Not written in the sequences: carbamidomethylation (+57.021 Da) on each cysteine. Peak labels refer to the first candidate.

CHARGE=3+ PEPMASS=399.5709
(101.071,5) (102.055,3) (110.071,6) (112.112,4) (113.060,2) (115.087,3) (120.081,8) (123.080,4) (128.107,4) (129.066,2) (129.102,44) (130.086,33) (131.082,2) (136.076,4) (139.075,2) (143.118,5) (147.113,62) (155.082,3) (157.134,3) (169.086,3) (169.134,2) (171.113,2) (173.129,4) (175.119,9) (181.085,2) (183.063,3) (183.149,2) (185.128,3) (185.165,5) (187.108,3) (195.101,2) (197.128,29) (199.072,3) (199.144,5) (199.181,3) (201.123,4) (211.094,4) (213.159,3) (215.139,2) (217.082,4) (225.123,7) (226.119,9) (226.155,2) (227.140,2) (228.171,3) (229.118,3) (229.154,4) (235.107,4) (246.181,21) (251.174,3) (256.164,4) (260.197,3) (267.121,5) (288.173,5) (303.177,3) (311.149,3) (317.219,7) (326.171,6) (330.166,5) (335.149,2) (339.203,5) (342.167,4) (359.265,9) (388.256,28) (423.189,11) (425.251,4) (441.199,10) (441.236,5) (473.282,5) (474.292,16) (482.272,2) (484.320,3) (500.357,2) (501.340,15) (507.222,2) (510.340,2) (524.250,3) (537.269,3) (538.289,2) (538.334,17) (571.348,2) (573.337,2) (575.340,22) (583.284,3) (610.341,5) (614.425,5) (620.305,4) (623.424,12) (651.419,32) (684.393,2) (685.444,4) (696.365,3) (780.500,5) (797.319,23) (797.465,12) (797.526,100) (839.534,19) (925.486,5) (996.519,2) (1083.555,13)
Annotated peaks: 147.113 -> y1 | 129.102 -> y1-H2O | 130.086 -> y1-NH3 | 388.256 -> y4 | 246.181 -> y2 | 839.534 -> y8 | 501.340 -> y5 | 317.219 -> y3 | 614.425 -> y6 | 339.203 -> int PQL | 101.071 -> immonium Q | 256.164 -> int LAA | 229.154 -> y2-NH3 | 251.174 -> y5++ | 696.365 -> b6 | 583.284 -> b5 | 484.320 -> y9++ | 228.171 -> y2-H2O
Plausible peptides:
1. NDKPQLLAAVK	0.99
Elemental formula: C53H93N15O16 | Monoisotopic mass: 1195.6925 Da | Cleavages seen: 8 of 10 | Neutral mass: 1195.691 Da

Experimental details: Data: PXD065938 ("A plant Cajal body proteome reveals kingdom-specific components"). Organism(s): Nicotiana benthamiana. Proteolysis was carried out with trypsin. The software merged each recognised isotope cluster into one peak at charge 1.